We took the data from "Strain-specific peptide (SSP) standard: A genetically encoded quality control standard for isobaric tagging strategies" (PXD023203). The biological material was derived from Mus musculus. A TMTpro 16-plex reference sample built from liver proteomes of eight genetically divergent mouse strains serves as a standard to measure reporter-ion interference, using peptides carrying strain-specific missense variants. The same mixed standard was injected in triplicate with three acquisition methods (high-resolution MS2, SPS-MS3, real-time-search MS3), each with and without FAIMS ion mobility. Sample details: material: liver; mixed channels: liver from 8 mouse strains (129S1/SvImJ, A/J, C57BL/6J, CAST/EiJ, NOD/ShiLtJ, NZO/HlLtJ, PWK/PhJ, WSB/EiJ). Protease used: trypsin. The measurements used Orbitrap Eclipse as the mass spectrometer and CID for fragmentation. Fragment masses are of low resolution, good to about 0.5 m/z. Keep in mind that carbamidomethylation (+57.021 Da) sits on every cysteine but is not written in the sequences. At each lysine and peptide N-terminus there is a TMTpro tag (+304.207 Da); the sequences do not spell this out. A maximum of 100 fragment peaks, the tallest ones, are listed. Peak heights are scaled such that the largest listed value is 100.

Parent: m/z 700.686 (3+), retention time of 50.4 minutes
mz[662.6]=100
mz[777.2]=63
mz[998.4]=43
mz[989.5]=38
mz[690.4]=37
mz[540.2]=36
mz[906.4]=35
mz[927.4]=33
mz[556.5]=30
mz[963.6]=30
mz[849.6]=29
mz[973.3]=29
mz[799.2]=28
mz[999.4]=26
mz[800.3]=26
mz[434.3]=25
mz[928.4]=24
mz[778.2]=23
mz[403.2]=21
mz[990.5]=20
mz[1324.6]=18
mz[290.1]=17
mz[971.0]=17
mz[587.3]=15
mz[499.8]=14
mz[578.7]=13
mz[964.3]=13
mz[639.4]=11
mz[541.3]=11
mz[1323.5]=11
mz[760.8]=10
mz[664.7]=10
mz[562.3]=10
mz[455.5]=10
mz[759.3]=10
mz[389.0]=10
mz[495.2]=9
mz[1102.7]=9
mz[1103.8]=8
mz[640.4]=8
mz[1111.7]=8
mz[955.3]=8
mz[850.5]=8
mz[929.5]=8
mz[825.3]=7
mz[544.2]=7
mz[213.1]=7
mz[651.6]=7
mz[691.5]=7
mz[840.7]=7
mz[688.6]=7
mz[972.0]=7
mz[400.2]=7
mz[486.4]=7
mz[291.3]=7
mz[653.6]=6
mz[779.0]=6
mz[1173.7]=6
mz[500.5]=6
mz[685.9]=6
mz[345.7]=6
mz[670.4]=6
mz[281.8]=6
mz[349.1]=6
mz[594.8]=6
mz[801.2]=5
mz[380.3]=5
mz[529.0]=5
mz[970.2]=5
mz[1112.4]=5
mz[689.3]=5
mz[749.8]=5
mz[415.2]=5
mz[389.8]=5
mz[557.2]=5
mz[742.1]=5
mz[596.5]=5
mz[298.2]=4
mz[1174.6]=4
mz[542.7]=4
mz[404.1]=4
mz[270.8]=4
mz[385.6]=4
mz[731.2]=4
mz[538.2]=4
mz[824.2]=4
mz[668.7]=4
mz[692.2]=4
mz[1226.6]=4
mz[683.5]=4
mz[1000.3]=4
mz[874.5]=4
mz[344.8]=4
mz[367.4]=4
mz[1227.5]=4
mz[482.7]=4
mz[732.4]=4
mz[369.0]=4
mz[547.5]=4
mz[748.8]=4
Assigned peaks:
- 290.1: y2
- 403.2: y3
- 404.1: y3 isotope
- 434.3: b1
- 495.2: b6 2+
- 499.8: y8 2+
- 540.2: y4
- 541.3: y4 isotope
- 556.5: y9 2+ or y14 3+
- 562.3: b2
- 587.3: b8 2+
- 639.4: y5
- 662.6: y11 2+
- 690.4: b3
- 691.5: b3 isotope
- 759.3: b4-H2O
- 760.8: y13-H2O 2+
- 777.2: b4
- 778.2: b4 isotope
- 799.2: y6
- 849.6: b12 2+
- 874.5: b5
- 906.4: b13 2+
- 927.4: y7
- 928.4: y7 isotope
- 963.6: b14 2+
- 989.5: b6
- 990.5: b6 isotope
- 998.4: y8
- 999.4: y8 isotope
- 1102.7: b7
- 1173.7: b8
- 1174.6: b8 isotope
- 1226.6: y10
- 1227.5: y10 isotope
- 1323.5: y11
ID: EQQSPDIAQCVHLDR
Confidence: confident, 99%
Mods: only the fixed ones | Formula: C81[13C]7H143N25[15N]2O30S | Theoretical neutral mass: 2099.0390 Da | Explained intensity: 64% | From protein: S-adenosylmethionine synthase isoform type-1 (Mat1a, Q91X83) | Protein positions: 112-126 | Taxon: Mus musculus | Precursor neutral mass: 2099.036 Da | Stretches of unproven order: none